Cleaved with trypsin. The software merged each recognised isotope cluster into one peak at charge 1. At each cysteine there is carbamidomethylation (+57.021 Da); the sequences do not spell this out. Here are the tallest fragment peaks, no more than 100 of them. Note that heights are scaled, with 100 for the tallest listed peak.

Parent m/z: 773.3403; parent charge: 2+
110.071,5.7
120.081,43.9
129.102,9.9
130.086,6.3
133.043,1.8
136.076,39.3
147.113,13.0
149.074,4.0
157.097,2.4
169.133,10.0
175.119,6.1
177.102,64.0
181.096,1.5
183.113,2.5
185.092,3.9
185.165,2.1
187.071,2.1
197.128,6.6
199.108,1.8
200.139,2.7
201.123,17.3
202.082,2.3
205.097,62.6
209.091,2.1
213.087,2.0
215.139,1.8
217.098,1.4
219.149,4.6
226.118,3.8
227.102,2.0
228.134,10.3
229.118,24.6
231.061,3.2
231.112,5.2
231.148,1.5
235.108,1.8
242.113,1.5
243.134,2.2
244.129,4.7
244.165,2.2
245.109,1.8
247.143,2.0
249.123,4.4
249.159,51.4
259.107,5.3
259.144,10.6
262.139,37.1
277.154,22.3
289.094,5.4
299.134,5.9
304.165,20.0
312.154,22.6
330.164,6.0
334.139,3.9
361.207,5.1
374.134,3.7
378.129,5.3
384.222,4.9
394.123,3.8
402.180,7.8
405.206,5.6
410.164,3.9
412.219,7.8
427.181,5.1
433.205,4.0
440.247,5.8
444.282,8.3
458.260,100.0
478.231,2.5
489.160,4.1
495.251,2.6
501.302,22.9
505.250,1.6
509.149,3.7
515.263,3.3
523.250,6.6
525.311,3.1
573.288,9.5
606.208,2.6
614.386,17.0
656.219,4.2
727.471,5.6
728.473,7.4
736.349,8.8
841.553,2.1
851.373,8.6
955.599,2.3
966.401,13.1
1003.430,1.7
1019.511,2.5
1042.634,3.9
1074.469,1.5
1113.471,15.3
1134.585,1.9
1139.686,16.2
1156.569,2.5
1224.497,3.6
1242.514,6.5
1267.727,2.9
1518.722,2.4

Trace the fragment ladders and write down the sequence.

The neutral mass calculated from the precursor m/z 773.3403 and charge 2+ is 1544.666 Da.

y fragments, read from the C-terminus, starting with one water and one proton (19.018):
y1 147.113: +128.095 = K
y2 262.139: +115.026 = D
y3 361.207: +99.068 = V
y4 458.260: +97.053 = P
y5 573.288: +115.028 = D
y6 736.349: +163.061 = Y
y7 851.373: +115.024 = D
y8 966.401: +115.028 = D
y9 1113.471: +147.070 = F
y10 1242.514: +129.043 = E
Intact peptide (MH+) less the final y ion: 303.16 = tentatively F + R, order unknown

b series, N-terminal end first, starting from the mass of a proton (1.007):
b2 205.097: +204.090 = tentatively F + G, order unknown
b3 304.165: +99.068 = V
b4 433.205: +129.040 = E

Sequence with mass gaps: [gap 204.090]VEFDDYDPVDK.

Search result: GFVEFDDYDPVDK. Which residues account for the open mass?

204.090 = GF (calculated 204.090)
The peptide's calculated mass is 1544.667 Da.

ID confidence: 99%
Marked peaks:
120.081  imm F
129.102  y1-H2O
130.086  y1-NH3
136.076  imm Y
147.113  y1
169.133  int(PV-CO)
177.102  a2
185.092  int(DP-CO)
197.128  int(PV)
201.123  int(VE-CO)
205.097  b2
213.087  int(DP)
219.149  int(FV-CO)
229.118  int(VE)
231.061  int(DD)
244.129  y2-H2O
245.109  y2-NH3
247.143  int(FV)
262.139  y2
304.165  b3
312.154  int(DPV)
361.207  y3
378.129  int(FDD)
394.123  int(DDY)
427.181  int(DPVD)
433.205  b4
440.247  y4-H2O
458.260  y4
509.149  int(DDYD)
523.250  int(FVEF)
573.288  y5
736.349  y6
851.373  y7
966.401  y8
1113.471  y9
1224.497  y10-H2O
1242.514  y10